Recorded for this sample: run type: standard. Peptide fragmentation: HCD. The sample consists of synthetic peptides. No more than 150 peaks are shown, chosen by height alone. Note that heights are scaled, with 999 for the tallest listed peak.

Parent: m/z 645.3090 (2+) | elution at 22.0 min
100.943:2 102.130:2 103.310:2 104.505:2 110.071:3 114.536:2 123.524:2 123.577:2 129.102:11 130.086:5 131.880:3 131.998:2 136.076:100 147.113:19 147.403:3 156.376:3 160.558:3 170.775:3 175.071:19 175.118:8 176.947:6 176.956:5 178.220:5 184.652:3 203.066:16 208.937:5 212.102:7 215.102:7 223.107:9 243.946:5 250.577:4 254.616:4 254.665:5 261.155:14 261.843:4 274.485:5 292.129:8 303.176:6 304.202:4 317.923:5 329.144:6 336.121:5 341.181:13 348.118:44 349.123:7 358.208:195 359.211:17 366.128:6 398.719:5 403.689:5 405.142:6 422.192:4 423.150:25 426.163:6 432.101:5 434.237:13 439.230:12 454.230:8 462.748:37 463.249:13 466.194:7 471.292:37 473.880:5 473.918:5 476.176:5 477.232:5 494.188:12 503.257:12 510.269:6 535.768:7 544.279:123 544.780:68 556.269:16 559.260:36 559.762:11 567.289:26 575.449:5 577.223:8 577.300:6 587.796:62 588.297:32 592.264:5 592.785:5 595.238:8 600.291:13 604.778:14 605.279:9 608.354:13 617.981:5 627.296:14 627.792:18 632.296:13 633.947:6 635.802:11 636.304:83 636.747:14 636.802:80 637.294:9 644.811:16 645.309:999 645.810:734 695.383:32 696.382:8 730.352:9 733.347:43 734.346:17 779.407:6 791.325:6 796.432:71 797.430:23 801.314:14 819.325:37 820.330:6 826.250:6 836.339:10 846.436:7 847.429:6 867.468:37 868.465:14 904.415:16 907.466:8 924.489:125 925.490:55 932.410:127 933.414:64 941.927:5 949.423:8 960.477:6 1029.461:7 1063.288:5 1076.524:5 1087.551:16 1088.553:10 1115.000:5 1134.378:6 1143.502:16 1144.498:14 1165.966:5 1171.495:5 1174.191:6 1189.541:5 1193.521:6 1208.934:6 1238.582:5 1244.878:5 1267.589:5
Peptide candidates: {"DSYGATSHLPNK": "confident"}
Precursor error: -1.0 ppm; Share of listed intensity explained: 85%; Cleavages seen: 11 of 11; Precursor neutral mass: 1288.603 Da
Peak labels: {"147.113": "y1", "261.155": "y2", "358.208": "y3", "471.292": "y4", "608.354": "y5", "695.383": "y6", "796.432": "y7", "398.719": "y7^2", "867.468": "y8", "434.237": "y8^2", "924.489": "y9", "462.748": "y9^2", "1087.551": "y10", "544.279": "y10^2", "587.796": "y11^2", "203.066": "b2", "366.128": "b3", "423.150": "b4", "494.188": "b5", "595.238": "b6", "819.325": "b8", "932.410": "b9", "1029.461": "b10", "1143.502": "b11", "129.102": "y1-H2O", "130.086": "y1-NH3", "341.181": "y3-NH3", "779.407": "y7-NH3", "907.466": "y9-NH3", "454.230": "y9-NH3^2", "535.768": "y10-NH3^2", "348.118": "b3-H2O", "405.142": "b4-H2O", "476.176": "b5-H2O", "577.223": "b6-H2O", "801.314": "b8-H2O", "175.071": "a2", "466.194": "a5", "904.415": "a9", "636.304": "precursor-H2O^2", "645.309": "precursor^2", "212.102": "internal PN", "292.129": "internal YGA", "439.230": "internal TSHL", "110.071": "H immonium", "136.076": "Y immonium", "349.123": "b3-H2O 13C", "359.211": "y3 13C", "463.249": "y9^2 13C", "544.780": "y10^2 13C", "588.297": "y11^2 13C", "636.802": "precursor-H2O^2 13C", "645.810": "precursor^2 13C", "696.382": "y6 13C", "797.430": "y7 13C", "820.330": "b8 13C", "868.465": "y8 13C", "925.490": "y9 13C", "933.414": "b9 13C", "1088.553": "y10 13C", "1144.498": "b11 13C"}